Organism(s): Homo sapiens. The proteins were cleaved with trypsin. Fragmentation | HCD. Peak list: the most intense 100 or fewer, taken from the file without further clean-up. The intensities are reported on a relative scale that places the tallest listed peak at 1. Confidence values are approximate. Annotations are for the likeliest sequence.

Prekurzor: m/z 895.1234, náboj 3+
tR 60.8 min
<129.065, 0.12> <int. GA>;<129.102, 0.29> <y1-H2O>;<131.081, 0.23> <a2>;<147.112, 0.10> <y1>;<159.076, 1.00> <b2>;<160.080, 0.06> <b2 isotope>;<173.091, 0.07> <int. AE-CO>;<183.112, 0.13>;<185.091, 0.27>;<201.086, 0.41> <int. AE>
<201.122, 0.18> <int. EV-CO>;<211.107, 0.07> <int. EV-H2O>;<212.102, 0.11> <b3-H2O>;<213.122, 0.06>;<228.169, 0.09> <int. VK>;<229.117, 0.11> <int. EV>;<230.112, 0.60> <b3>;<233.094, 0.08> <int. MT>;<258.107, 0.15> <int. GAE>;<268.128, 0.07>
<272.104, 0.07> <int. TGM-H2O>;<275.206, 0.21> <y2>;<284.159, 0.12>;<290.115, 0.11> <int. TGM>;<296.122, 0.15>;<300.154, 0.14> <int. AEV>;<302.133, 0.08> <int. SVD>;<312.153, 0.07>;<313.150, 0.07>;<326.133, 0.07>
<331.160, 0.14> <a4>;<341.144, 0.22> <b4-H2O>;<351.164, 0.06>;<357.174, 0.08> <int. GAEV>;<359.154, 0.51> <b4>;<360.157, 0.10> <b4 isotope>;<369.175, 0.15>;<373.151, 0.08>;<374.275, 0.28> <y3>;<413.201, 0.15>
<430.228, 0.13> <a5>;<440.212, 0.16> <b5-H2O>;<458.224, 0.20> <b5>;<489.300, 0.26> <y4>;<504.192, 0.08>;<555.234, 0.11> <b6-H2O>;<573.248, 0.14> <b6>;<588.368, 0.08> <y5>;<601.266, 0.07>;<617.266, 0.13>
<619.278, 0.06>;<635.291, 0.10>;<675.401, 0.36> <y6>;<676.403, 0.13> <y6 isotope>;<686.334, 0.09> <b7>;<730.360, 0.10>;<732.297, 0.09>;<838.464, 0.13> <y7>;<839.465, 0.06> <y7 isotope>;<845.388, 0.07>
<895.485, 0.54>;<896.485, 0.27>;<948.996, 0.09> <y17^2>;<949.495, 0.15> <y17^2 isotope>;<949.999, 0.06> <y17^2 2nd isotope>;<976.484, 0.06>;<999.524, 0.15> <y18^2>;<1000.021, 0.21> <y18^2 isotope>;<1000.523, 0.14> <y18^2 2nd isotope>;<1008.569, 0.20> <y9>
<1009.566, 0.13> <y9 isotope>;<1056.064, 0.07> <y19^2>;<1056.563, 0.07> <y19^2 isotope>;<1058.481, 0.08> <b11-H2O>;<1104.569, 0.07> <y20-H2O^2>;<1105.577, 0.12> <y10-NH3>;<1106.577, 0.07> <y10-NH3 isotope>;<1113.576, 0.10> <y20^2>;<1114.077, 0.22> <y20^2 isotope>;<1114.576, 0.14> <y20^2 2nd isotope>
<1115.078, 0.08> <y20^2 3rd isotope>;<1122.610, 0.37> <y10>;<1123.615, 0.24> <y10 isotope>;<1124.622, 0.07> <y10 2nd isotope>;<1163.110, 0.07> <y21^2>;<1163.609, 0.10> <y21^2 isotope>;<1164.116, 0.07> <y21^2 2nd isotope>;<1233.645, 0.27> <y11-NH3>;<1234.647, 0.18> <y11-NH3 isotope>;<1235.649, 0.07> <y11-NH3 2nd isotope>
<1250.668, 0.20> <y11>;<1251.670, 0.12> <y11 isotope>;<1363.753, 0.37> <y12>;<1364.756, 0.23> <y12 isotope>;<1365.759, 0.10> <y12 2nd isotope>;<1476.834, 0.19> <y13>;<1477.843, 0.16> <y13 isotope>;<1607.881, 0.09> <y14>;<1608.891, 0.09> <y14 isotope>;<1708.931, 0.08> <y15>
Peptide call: TGAEVDITGMTMLLQNLGYSVDVKK
Estimated confidence: 99%
Elemental formula: C116H195N29O39S2
Intensity explained: 81%
Protein: Caspase-1 (CASP1, P29466)
Species: Homo sapiens
Precursor neutral mass: 2682.348 Da
Order not fixed by the main ion series: T1-G2, G9-M10, L17-G18